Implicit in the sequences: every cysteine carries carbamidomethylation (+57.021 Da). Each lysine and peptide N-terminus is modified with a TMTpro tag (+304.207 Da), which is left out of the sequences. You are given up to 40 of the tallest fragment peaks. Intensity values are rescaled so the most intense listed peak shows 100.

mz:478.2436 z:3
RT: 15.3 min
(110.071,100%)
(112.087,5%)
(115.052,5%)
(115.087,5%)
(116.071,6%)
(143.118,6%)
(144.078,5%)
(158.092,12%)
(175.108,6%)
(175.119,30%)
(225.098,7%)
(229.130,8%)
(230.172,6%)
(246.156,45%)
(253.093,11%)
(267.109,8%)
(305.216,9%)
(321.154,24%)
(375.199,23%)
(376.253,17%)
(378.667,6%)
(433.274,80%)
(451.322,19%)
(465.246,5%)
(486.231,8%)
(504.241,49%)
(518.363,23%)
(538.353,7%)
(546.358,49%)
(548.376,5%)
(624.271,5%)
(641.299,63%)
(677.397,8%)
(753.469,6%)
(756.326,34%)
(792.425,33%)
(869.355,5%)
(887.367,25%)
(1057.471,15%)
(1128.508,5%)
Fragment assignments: y1+ 175.119, y2+ 246.156, y3+ 375.199, y4+ 504.241, y5+ 641.299, y5++ 321.154, y6+ 756.326, y6++ 378.667, y7+ 887.367, y9+ 1057.471, b1+ 376.253, b2+ 433.274, b3+ 546.358, b4+ 677.397, b5+ 792.425, b6++ 465.246, y1-NH3+ 158.092, y2-NH3+ 229.130, y4-H2O+ 486.231, y5-NH3+ 624.271, y7-H2O+ 869.355, a3+ 518.363, internal DH-CO 225.098, internal DH 253.093, internal HE 267.109, H immonium 110.071, R-NH3 immonium 112.087, tag ion 305.216
Match: AGIMDHEEAR (prob. 0.99)
Modified residues: only the fixed ones
Calculated mass: 1431.7101 Da
Error: -0.8 ppm
Share of listed intensity explained: 90%
Bonds covered: 9 of 9
Protein match: Small ribosomal subunit protein uS8 (RPS15A, P62244)
Organism: Homo sapiens
Observed mass: 1431.709 Da
Cleavage: one end was not made by the enzyme

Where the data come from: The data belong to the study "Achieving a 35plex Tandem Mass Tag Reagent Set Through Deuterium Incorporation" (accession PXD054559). organism=Homo sapiens. Protein digestion was performed with trypsin. The peptide ions were fragmented by HCD.